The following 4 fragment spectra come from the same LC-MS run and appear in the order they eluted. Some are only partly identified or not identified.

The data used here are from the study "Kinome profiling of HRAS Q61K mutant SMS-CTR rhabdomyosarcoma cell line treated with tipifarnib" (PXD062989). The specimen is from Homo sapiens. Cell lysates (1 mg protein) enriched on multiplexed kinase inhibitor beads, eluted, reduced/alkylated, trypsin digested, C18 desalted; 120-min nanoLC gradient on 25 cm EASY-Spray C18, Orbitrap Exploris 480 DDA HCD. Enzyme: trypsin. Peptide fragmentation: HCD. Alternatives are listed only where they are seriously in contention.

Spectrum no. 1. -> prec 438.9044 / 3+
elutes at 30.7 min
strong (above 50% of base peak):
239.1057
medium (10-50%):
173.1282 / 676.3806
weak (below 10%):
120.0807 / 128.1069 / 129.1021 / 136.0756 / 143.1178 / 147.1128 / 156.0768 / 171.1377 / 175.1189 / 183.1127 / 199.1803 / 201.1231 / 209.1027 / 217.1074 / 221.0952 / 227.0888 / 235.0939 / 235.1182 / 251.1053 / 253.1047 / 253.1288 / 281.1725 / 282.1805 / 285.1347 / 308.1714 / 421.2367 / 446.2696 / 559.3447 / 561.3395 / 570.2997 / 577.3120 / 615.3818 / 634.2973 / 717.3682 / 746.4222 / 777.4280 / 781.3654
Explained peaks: {"y_1 +R": 175.1189, "y_5": 634.2973, "y_6 +F": 781.3654, "y_5-CH4SO": 570.2997, "y_6-CH4SO": 717.3682, "a_2": 199.1803, "immonium F": 120.0807}
Best candidate: LIVAHFPM(ox)QSR, probability 45%; alternatively another sequence or form, probability 55%

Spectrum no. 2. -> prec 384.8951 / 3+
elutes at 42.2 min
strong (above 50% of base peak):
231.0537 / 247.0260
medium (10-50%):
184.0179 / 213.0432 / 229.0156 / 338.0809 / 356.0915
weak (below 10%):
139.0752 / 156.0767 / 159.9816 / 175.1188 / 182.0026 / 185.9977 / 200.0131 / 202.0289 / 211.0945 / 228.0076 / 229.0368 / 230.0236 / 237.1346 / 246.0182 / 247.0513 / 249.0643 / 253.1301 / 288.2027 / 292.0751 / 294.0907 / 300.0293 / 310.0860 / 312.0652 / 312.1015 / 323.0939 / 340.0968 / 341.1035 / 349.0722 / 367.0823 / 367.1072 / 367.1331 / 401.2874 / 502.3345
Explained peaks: {"y_1 +R": 175.1188, "y_2 +L": 288.2027, "y_3 +L": 401.2874, "y_4 +T": 502.3345, "b_2 +VH": 237.1346}
Best candidate: VHATLETLLR, probability 60%; alternatively another sequence or form, probability 40%

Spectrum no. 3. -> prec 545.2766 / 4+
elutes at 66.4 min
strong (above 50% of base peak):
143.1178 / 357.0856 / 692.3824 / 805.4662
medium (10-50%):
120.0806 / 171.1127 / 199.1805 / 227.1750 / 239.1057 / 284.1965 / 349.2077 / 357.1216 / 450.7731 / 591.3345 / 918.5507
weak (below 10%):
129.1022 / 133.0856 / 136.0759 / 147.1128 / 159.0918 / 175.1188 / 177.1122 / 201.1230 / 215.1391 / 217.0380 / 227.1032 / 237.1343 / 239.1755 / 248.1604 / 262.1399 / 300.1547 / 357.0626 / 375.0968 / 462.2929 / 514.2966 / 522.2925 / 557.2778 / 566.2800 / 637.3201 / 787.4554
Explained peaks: {"y_1 +K": 147.1128, "y_2 +D": 262.1399, "y_4 +FL": 522.2925, "y_5 +D": 637.3201, "b_2 +VH": 237.1343, "b_10 2+": 566.2800, "y_1-H2O": 129.1022, "b_10-H2O 2+": 557.2778, "immonium F": 120.0806}
Best candidate: VHSENQHLVSPEALDFLDK, probability 85%; alternatively another sequence or form, probability 15%
PTMs: none
Calculated mass: 2177.0753 Da
Intensity explained: 9%
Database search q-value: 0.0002
Termini: one end was not made by the enzyme

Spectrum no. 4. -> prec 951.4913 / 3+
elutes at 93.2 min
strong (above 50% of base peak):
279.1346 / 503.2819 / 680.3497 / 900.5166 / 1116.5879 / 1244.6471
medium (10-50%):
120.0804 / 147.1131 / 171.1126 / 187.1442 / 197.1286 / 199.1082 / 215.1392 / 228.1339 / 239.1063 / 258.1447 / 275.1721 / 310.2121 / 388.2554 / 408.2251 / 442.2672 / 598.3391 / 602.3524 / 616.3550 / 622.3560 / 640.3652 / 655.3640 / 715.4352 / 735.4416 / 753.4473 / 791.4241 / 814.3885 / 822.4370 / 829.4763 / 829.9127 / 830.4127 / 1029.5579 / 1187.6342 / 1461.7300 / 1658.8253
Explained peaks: {"y_1 +K": 147.1131, "y_2 +Q": 275.1721, "y_3 +L": 388.2554, "y_4 +D": 503.2819, "y_5 +V": 602.3524, "y_6 +L": 715.4352, "y_7 +N": 829.4763, "y_8 +A": 900.5166, "y_9 +E": 1029.5579, "y_10 +S": 1116.5879, "y_11 +A": 1187.6342, "y_12 +G": 1244.6471, "y_16": 1658.8253, "y_16 2+": 829.9127, "b_2 +LT": 215.1392, "b_4 +IN": 442.2672, "b_6 +PT": 640.3652, "b_7 +I": 753.4473, "y_2-NH3": 258.1447, "b_2-H2O": 197.1286, "b_3-H2O": 310.2121, "b_6-H2O": 622.3560, "b_7-H2O": 735.4416, "a_2": 187.1442, "internal-PT-CO": 171.1126, "internal-PT": 199.1082, "internal-IN": 228.1339, "y_16 2+ iso1": 830.4127}
Best candidate: LTINPTIAEGPSPTSEGASEANLVDLQK, probability 99%
PTMs: none
Calculated mass: 2851.4451 Da
Intensity explained: 71%
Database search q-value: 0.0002
From protein: Dual specificity mitogen-activated protein kinase kinase 2 (MAP2K2, P36507)
Species: Homo sapiens
Termini: one end was not made by the enzyme